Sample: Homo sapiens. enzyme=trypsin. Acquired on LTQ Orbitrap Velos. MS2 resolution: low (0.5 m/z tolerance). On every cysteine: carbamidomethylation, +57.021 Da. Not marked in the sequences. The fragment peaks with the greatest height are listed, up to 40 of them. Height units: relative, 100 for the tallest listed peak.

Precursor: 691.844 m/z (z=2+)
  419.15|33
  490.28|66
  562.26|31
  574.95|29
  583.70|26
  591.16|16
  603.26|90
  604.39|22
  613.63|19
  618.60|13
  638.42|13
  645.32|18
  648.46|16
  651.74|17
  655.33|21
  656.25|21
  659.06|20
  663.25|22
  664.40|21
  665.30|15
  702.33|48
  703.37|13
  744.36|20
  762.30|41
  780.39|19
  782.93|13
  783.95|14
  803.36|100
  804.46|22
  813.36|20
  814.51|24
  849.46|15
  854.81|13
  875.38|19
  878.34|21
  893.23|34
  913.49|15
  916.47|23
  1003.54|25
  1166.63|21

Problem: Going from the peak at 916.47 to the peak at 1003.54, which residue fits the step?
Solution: The gap amounts to 87.07; the matching residue is serine (S) at residue mass 87.03.

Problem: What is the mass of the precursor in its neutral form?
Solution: 1381.673 Da, from (m/z − 1.00728) × 2.

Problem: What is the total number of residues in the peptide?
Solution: 12 amino acid residues.

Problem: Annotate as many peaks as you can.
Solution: 419.15: y(3) | 490.28: y(4) | 603.26: y(5) | 702.33: y(6) | 803.36: y(7) | 916.47: y(8) | 1003.54: y(9) | 1166.63: y(10) | 583.70: y(10)²⁺ | 648.46: y(11)²⁺ | 780.39: b(7) | 562.26: b(5)-H2O | 663.25: b(6)-H2O | 762.30: b(7)-H2O | 875.38: b(8)-H2O | 604.39: y(5) iso1 | 703.37: y(6) iso1 | 804.46: y(7) iso1

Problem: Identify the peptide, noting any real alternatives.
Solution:
1. SEYSLTVIAEDR - 99%

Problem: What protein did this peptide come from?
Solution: Protocadherin-18 (PCDH18, Q9HCL0), residues 429 to 440.

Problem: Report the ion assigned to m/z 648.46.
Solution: mz=648.46; ion=y(11)²⁺; description=the last 11 residues (EYSLTVIAEDR), charge 2+

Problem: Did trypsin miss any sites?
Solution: Missed cleavages: none.

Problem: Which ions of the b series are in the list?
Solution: b7.